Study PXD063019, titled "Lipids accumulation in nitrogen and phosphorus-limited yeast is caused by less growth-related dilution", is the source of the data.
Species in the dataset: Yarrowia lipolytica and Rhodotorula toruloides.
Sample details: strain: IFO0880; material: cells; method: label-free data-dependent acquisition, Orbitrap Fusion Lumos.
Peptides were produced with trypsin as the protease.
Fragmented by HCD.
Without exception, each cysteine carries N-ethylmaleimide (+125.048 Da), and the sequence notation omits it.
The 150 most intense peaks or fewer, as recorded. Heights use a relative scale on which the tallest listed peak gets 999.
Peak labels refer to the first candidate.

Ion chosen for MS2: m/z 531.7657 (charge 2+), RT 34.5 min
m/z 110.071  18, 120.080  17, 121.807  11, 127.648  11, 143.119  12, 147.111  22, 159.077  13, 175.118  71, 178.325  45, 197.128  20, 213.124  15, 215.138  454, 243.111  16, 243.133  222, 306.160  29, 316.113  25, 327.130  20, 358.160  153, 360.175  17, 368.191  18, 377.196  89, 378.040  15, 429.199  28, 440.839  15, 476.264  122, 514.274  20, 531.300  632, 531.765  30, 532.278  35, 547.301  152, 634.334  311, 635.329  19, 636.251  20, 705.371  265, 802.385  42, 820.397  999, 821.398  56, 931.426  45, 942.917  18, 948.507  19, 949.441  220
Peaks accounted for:
820.397  y8
215.138  a2
634.334  y6
705.371  y7
243.133  b2
949.441  y9
358.160  b3
547.301  y5
476.264  y4
377.196  y3
175.118  y1
821.398  y8 M+1
931.426  y9-18
802.385  y8-18
531.765  p^2+
306.160  y2
429.199  b4
316.113  internal EDA
159.077  internal AS
Assignment: LEDASAVAMR
Posterior probability: 99%
Modifications: none
Molecular formula: C43H75N13O16S
Calculated monoisotopic mass: 1061.5175 Da
Precursor error: -0.7 ppm
Share of listed intensity explained: 76%
Residues whose order the peaks leave open: none